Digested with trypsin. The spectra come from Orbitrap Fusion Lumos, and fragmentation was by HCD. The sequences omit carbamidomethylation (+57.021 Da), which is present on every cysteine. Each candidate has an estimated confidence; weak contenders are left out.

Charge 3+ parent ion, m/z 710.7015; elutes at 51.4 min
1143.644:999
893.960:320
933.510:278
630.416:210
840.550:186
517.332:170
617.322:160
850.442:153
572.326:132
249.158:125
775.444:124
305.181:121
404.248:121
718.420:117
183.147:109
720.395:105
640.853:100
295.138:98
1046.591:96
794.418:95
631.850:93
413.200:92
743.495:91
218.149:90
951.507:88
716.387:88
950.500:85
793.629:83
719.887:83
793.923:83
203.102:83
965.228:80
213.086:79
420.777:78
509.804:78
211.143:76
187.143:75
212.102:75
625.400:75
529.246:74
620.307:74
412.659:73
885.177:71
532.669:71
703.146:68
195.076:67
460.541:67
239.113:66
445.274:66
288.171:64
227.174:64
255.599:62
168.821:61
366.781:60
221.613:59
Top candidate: ETLSNFASHPIGTGPYAVIR (99%)
Explained intensity: 48% | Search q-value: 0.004 | Neutral mass: 2129.083 Da | Peptide ends: one end was not made by the enzyme
Ion assignments: 718.420 = y6+; 775.444 = y7+; 933.510 = y9+; 1046.591 = y10+; 1143.644 = y11+; 572.326 = y11++; 640.853 = y12++; 719.887 = y14++; 850.442 = y16++; 893.960 = y17++; 950.500 = y18++; 631.850 = y12-H2O++; 213.086 = b2-H2O+; 413.200 = b4-H2O+; 203.102 = a2+; 183.147 = PI-CO internal; 211.143 = PI internal; 720.395 = y14++ M+1